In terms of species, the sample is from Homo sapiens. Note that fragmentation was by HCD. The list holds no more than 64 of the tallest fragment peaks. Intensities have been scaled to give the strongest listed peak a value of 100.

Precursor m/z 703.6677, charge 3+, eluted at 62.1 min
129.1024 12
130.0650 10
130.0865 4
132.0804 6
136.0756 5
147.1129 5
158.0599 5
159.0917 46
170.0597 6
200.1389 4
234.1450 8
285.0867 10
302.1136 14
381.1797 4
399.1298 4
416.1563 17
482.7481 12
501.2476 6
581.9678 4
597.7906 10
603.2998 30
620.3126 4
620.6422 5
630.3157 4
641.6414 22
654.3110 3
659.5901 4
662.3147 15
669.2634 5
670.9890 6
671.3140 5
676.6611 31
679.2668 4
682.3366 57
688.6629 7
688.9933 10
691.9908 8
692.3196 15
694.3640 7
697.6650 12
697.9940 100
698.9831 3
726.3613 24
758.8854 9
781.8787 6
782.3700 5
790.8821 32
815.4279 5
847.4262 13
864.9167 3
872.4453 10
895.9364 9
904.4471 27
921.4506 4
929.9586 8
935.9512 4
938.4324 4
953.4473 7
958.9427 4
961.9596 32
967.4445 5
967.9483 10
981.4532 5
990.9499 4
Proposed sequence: WDNLEKETEGLRQEM(+15.99)SK
Match confidence: high
Modifications: oxidation on M15
Chemical formula: C88H141N25O33S
Monoisotopic mass: 2107.9844 Da
Cleavages seen: 11 of 16
Protein: Apolipoprotein A-I (APOA1, P02647)
Position in protein: 96-112
Species: Homo sapiens
What each peak is:
y1: 147.1129
y2: 234.1450
y3: 381.1797
y8^2+: 482.7481
y10^2+: 597.7906
y11^2+: 662.3147
y12^2+: 726.3613
y13^2+: 790.8821
y14^2+: 847.4262
y15^2+: 904.4471
y15^3+: 603.2998
y16^2+: 961.9596
y16^3+: 641.6414
b2: 302.1136
b3: 416.1563
b14^2+: 864.9167
b15^2+: 938.4324
y1-H2O: 129.1024
y1-NH3: 130.0865
y11-CH4SO^2+: 630.3157
y12-CH4SO^2+: 694.3640
y13-CH4SO^2+: 758.8854
y13-H2O^2+: 781.8787
y13-NH3^2+: 782.3700
y14-CH4SO^2+: 815.4279
y15-CH4SO^2+: 872.4453
y15-NH3^2+: 895.9364
y16-CH4SO^2+: 929.9586
y16-NH3^2+: 953.4473
b3-NH3: 399.1298
precursor-CH4SO^3+: 682.3366
precursor-H2O^3+: 697.6650
precursor-NH3^3+: 697.9940
W immonium: 159.0917